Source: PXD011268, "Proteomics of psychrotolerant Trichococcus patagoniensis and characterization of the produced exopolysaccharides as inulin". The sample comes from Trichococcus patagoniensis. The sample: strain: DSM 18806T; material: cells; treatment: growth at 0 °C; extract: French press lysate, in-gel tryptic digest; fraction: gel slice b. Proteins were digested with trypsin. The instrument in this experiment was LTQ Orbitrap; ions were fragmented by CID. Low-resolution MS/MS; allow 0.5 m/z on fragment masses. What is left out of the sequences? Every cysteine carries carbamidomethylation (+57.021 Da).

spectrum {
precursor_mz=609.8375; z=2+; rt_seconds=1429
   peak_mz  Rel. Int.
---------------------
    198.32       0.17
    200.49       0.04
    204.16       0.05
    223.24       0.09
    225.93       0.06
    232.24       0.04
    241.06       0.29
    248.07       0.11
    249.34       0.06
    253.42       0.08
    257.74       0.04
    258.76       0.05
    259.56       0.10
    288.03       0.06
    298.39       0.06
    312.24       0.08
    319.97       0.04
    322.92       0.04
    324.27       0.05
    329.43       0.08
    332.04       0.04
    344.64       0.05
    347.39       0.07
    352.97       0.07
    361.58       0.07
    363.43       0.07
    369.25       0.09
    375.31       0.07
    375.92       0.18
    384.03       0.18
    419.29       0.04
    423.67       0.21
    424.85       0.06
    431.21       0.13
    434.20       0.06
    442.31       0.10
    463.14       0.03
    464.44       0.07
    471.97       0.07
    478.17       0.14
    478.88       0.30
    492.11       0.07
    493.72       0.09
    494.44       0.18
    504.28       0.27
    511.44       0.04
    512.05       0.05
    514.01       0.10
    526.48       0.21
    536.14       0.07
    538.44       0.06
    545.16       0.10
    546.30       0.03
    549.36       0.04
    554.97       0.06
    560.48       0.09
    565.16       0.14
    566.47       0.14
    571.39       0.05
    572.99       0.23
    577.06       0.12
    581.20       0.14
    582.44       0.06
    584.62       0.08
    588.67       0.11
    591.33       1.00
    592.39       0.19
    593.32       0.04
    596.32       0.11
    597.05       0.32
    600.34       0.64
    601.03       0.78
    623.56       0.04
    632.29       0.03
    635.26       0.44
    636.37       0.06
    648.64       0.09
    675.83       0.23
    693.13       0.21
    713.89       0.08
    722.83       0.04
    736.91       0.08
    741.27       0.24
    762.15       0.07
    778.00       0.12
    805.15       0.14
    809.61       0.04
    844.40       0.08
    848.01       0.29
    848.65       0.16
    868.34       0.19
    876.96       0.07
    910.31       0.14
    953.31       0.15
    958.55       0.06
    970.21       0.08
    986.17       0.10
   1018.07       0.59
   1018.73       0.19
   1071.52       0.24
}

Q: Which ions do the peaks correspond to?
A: y2 (248.07), b5 (442.31), y4 (478.17), b6 (571.39), y5 (591.33), y5 isotope (592.39), precursor-H2O^2+ (601.03), b8 (741.27), b10-H2O (953.31)

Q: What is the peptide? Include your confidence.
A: TVGLAEGITETK - 0.90

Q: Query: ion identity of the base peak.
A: m/z 591.33 is labelled y5, which refers to the last 5 residues (ITETK), charge 1+.

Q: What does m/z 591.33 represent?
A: The identity of the m/z 591.33 peak is y5: the last 5 residues (ITETK), charge 1+.